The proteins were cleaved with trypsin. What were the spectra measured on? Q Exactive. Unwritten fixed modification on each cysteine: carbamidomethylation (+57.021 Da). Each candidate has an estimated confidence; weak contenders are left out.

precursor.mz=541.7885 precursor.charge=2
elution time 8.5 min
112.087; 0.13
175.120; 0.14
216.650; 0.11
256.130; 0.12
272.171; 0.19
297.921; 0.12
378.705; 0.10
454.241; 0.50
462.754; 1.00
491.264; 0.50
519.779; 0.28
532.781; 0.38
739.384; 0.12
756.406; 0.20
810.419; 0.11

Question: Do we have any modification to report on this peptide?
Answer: The answer is no.

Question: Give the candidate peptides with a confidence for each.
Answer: TGPAGAEARPR (prob. 0.99)

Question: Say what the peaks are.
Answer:
imm R-NH3: 112.087
y1: 175.120
b3: 256.130
y2: 272.171
y7^2: 378.705
y9-NH3^2: 454.241
y9^2: 462.754
y10^2: 491.264
prec-H2O^2: 532.781
y7-NH3: 739.384
y7: 756.406
y8-NH3: 810.419

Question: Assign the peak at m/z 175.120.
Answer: The signal at m/z 175.120 corresponds to y1, namely the last residue (R), charge 1+.

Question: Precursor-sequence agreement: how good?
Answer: -0.4 ppm, based on a calculated m/z of 541.7887.

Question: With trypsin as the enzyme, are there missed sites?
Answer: No site was missed.